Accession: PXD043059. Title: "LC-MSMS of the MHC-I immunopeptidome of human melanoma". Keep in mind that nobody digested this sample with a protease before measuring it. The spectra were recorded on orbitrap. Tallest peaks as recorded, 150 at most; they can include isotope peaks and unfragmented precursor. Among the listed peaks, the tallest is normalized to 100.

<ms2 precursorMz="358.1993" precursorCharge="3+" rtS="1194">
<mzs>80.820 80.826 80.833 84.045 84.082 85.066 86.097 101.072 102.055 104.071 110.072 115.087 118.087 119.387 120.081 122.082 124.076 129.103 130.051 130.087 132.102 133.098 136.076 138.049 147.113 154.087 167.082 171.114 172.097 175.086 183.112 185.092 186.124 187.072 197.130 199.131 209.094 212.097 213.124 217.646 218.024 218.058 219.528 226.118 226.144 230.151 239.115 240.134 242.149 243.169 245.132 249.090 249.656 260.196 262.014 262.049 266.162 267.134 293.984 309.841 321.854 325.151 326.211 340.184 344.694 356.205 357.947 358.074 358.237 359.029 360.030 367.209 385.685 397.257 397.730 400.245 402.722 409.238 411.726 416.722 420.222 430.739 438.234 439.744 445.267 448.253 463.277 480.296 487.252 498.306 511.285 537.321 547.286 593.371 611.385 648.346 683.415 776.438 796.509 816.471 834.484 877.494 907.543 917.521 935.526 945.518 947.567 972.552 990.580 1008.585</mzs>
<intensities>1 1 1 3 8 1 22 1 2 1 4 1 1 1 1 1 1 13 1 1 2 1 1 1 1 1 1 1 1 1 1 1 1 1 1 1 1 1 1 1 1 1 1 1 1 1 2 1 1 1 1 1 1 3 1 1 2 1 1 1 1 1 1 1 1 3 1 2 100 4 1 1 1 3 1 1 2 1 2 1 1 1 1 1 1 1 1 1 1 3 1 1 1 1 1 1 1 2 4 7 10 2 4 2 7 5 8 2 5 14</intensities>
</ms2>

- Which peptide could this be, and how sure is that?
  M[Oxidation]EGKLTHKI (firm, 99%)

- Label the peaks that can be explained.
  [(84.045, "imm E-H2O"), (84.082, "imm K-NH3"), (86.097, "imm L/I"), (102.055, "imm E"), (110.072, "imm H"), (132.102, "y1"), (199.131, "y3²⁺"), (243.169, "y2-NH3"), (249.090, "a2"), (249.656, "y4²⁺"), (260.196, "y2"), (367.209, "THK internal"), (397.257, "y3"), (463.277, "y8²⁺"), (480.296, "y4-H2O"), (498.306, "y4"), (511.285, "b5-CH4SO"), (593.371, "y5-H2O"), (611.385, "y5"), (796.509, "y7"), (877.494, "b8-CH4SO"), (907.543, "y8-H2O")]

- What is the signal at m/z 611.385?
  m/z 611.385, ion y5, the last 5 residues (LTHKI), charge 1+.

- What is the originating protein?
  NudC domain-containing protein 3 (NUDCD3, Q8IVD9), residues 238 to 246.

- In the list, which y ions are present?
  y1, y2, y3, y4, y5, y7 and y8.

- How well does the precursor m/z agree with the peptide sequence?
  +1.3 ppm, based on a calculated m/z of 358.1988.